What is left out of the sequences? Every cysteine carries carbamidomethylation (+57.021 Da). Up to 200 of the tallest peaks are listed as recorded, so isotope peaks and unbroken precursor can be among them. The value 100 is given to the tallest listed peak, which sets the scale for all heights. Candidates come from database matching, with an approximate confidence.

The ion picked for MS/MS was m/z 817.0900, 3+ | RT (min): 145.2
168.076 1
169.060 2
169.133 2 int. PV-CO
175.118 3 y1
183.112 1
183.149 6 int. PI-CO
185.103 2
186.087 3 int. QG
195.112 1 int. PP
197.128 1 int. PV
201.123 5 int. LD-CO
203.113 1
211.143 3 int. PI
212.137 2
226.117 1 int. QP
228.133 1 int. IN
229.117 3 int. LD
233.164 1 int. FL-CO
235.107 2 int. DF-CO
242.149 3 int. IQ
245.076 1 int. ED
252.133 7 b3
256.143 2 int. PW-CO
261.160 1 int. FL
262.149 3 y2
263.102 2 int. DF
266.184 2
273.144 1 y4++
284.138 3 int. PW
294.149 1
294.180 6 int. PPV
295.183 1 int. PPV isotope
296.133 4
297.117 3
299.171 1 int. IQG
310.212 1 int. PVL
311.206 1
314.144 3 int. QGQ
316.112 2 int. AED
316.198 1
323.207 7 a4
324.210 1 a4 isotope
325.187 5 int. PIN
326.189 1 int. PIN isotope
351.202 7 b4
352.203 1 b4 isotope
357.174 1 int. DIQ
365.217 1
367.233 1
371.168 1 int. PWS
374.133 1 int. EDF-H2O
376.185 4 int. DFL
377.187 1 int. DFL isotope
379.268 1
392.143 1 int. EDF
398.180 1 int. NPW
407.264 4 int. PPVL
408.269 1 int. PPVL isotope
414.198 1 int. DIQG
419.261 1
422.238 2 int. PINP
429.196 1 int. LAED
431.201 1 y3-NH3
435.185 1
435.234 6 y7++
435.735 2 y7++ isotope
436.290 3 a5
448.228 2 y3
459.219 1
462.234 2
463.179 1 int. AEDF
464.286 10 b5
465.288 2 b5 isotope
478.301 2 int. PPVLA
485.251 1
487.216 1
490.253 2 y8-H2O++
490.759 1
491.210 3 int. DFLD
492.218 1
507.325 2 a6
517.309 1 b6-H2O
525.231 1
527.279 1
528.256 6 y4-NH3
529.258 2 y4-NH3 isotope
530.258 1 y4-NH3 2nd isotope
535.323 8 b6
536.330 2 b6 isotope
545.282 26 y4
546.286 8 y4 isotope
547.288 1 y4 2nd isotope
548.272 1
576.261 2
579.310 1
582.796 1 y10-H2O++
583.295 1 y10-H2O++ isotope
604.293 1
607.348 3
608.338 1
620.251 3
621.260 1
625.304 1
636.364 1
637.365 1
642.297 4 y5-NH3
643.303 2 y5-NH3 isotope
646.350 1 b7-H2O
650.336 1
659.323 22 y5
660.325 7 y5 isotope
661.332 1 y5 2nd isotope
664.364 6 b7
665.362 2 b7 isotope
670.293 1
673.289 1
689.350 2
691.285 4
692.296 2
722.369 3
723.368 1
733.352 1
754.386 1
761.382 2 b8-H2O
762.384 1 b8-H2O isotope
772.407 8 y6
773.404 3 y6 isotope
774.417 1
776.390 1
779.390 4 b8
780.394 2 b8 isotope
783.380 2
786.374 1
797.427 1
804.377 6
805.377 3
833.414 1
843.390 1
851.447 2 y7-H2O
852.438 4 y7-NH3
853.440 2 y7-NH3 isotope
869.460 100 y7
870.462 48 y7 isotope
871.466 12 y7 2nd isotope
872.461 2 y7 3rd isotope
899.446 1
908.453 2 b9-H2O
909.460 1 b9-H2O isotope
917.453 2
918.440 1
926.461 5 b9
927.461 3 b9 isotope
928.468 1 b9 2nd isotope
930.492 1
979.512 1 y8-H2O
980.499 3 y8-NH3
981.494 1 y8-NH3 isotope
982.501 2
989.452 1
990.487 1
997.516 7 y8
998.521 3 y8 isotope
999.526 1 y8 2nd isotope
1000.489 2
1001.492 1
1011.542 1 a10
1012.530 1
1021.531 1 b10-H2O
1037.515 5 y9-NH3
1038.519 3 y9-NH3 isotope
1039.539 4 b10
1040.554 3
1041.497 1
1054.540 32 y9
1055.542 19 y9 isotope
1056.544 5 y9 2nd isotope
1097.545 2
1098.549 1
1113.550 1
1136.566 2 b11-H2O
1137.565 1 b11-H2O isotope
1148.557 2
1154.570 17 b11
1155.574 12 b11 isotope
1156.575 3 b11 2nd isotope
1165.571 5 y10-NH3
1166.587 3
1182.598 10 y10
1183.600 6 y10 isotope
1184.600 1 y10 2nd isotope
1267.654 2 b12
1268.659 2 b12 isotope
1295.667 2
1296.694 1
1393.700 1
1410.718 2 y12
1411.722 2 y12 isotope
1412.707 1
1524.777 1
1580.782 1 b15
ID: GPPVLAEDFLDIQGQPINPWSR
Certainty: firm, 99%
Other contenders: none
Chemical formula: C112H169N29O33 | Matched intensity: 86% | Measured neutral mass: 2448.248 Da | Order taken from the database: G1-P3

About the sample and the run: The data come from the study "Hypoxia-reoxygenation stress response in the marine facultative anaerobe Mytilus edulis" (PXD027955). Species: Mytilus edulis. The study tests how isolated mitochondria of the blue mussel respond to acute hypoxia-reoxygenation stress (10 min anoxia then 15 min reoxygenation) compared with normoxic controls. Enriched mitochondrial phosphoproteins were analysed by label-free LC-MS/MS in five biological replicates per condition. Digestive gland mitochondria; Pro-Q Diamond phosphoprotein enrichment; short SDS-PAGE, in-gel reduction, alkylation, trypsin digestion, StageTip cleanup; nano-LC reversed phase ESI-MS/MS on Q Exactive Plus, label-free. The sample: material: digestive gland mitochondria; extract: phosphoprotein enrichment; treatment: hypoxia-reoxygenation (10 min anoxia, 15 min reoxygenation). Proteolytic enzyme: trypsin.